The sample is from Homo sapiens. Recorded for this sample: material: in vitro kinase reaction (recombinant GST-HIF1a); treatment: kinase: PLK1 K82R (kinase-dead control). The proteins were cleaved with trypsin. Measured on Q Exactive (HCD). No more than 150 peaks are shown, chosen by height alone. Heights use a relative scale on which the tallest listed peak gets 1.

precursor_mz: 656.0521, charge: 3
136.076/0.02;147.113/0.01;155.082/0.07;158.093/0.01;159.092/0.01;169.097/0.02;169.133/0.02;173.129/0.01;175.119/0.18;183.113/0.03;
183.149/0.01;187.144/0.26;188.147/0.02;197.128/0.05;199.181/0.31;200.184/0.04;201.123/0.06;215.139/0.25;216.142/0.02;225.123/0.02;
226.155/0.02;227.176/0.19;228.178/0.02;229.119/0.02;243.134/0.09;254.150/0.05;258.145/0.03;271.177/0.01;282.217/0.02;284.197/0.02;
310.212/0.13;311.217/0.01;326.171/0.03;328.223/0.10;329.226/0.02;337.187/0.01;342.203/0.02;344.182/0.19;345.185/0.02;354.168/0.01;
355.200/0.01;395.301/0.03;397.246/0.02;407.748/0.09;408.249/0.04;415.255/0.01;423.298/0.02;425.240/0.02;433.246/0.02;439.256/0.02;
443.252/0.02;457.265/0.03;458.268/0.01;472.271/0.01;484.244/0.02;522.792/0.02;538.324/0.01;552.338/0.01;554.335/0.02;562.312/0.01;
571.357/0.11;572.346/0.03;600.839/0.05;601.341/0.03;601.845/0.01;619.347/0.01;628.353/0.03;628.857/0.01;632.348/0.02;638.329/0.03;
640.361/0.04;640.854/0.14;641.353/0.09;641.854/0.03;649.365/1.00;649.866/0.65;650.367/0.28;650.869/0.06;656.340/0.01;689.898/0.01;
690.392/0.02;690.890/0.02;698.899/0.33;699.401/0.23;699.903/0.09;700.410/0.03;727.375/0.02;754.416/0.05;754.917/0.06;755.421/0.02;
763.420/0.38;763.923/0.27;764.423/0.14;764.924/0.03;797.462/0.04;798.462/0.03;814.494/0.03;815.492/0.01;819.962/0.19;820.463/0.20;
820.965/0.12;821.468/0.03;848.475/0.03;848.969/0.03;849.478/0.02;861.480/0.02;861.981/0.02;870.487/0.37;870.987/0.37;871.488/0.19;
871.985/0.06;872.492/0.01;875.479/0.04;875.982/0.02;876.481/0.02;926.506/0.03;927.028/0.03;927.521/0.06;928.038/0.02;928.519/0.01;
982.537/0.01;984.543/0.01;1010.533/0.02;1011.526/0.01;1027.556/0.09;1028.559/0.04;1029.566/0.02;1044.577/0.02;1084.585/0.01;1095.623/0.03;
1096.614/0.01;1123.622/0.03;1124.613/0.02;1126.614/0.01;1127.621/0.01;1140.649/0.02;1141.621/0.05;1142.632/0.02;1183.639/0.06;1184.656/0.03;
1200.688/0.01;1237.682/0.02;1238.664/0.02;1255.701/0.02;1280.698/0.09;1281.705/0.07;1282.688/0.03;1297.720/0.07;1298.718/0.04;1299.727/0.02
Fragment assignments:
m/z 175.119: y1
m/z 571.357: y5
m/z 814.494: y7
m/z 407.748: y7++
m/z 472.271: y8++
m/z 1044.577: y9
m/z 522.792: y9++
m/z 600.839: y11++
m/z 1297.720: y12
m/z 649.365: y12++
m/z 698.899: y13++
m/z 763.420: y14++
m/z 819.962: y15++
m/z 870.487: y16++
m/z 927.028: y17++
m/z 227.176: b2
m/z 328.223: b3
m/z 158.093: y1-NH3
m/z 271.177: y2-NH3
m/z 554.335: y5-NH3
m/z 797.462: y7-NH3
m/z 926.506: y8-NH3
m/z 1027.556: y9-NH3
m/z 1126.614: y10-NH3
m/z 1183.639: y11-NH3
m/z 1280.698: y12-NH3
m/z 640.361: y12-H2O++
m/z 640.854: y12-NH3++
m/z 689.898: y13-H2O++
m/z 690.392: y13-NH3++
m/z 754.416: y14-H2O++
m/z 861.480: y16-H2O++
m/z 861.981: y16-NH3++
m/z 310.212: b3-H2O
m/z 423.298: b4-H2O
m/z 552.338: b5-H2O
m/z 199.181: a2
m/z 155.082: int PG
m/z 169.133: int VP-CO
m/z 173.129: int VT-CO
m/z 183.113: int VT-H2O
m/z 187.144: int LT-CO
m/z 197.128: int VP
m/z 201.123: int VT
m/z 215.139: int LT
m/z 225.123: int LE-H2O
m/z 229.119: int EV
m/z 243.134: int LE
m/z 254.150: int VPG
m/z 258.145: int GVT
m/z 326.171: int EVP
m/z 342.203: int LEV
m/z 344.182: int TLE
m/z 355.200: int PGVT
m/z 397.246: int PSVL
m/z 439.256: int LEVP
m/z 443.252: int TLEV
m/z 457.265: int LTLE
m/z 484.244: int PGVTE
m/z 188.147: int LT-CO isotope
m/z 200.184: a2 isotope
m/z 216.142: int LT isotope
m/z 228.178: b2 isotope
m/z 311.217: b3-H2O isotope
m/z 329.226: b3 isotope
m/z 345.185: int TLE isotope
m/z 408.249: y7++ isotope
m/z 458.268: int LTLE isotope
m/z 601.341: y11++ isotope
m/z 601.845: y11++ 2nd isotope
m/z 641.353: y12-NH3++ isotope
m/z 641.854: y12-NH3++ 2nd isotope
m/z 649.866: y12++ isotope
m/z 650.367: y12++ 2nd isotope
m/z 650.869: y12++ 3rd isotope
m/z 690.890: y13-NH3++ isotope
m/z 699.401: y13++ isotope
m/z 699.903: y13++ 2nd isotope
m/z 700.410: y13++ 3rd isotope
m/z 754.917: y14-H2O++ isotope
m/z 755.421: y14-H2O++ 2nd isotope
m/z 763.923: y14++ isotope
m/z 764.423: y14++ 2nd isotope
m/z 764.924: y14++ 3rd isotope
m/z 798.462: y7-NH3 isotope
m/z 815.492: y7 isotope
m/z 820.463: y15++ isotope
m/z 820.965: y15++ 2nd isotope
m/z 821.468: y15++ 3rd isotope
m/z 870.987: y16++ isotope
m/z 871.488: y16++ 2nd isotope
m/z 871.985: y16++ 3rd isotope
m/z 1028.559: y9-NH3 isotope
m/z 1029.566: y9-NH3 2nd isotope
m/z 1127.621: y10-NH3 isotope
m/z 1281.705: y12-NH3 isotope
m/z 1298.718: y12 isotope
m/z 1299.727: y12 2nd isotope
Peptide: LLTLEVPGVTESRPSVLR
Confidence: 0.99
Chemical formula: C87H152N24O27 | Theoretical neutral mass: 1965.1259 Da | Intensity explained: 90% | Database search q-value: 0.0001 | From protein: Helicase MOV-10 (MOV10, Q9HCE1) | Protein's organism: Homo sapiens | Neutral mass: 1965.134 Da | Order taken from the database: G8-V9, S12-R13, P14-L17